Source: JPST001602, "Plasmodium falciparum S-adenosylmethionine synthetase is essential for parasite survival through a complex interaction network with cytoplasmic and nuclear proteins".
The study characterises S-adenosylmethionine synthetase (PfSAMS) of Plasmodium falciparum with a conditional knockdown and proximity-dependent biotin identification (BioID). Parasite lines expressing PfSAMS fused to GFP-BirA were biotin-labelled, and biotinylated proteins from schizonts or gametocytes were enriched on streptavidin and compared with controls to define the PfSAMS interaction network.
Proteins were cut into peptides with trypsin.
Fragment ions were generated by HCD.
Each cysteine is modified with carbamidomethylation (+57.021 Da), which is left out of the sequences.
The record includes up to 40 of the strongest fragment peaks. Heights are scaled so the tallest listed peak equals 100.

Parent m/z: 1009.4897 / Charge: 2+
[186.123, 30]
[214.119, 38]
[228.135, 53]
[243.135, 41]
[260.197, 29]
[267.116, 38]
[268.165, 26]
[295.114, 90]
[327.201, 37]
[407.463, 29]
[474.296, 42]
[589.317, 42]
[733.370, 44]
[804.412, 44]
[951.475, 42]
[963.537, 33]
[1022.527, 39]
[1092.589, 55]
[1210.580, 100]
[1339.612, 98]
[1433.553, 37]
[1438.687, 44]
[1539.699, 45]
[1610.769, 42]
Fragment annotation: 260.197 = y2 | 474.296 = y4 | 589.317 = y5 | 733.370 = y7 | 804.412 = y8 | 951.475 = y9 | 1022.527 = y10 | 1210.580 = y12 | 1339.612 = y13 | 1438.687 = y14 | 1610.769 = y16 | 295.114 = b2 | 267.116 = a2
First choice: YMIATVEGMAFAGSN[Deamidated]DVLK
Match confidence: 0.98
Elemental formula: C89H140N20O29S2
Precursor error: +5.5 ppm
Explained intensity: 62%